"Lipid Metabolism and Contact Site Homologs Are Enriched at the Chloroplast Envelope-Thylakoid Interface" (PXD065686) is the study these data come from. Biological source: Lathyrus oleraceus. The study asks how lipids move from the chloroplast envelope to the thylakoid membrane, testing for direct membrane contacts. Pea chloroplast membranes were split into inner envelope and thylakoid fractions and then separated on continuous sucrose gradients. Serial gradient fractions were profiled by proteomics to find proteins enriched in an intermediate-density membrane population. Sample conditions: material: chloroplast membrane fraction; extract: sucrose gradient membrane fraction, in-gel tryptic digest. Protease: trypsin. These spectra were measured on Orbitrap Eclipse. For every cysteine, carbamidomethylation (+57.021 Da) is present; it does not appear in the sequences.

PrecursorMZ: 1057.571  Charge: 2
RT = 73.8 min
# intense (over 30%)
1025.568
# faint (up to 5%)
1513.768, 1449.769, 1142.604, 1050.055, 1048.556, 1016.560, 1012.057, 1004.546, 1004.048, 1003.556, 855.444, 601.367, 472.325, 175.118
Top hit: VM(ox)VLAATNRPSELDEAILR (0.60); alternatively something else (0.40)
Precursor neutral mass: 2113.127 Da
Fragment annotation: 175.118 y1 | 472.325 y4 | 601.367 y5 | 1142.604 y10 | 1513.768 b14 | 1449.769 b14-CH4SO | 1025.568 prec-CH4SO 2+ | 1048.556 prec-H2O 2+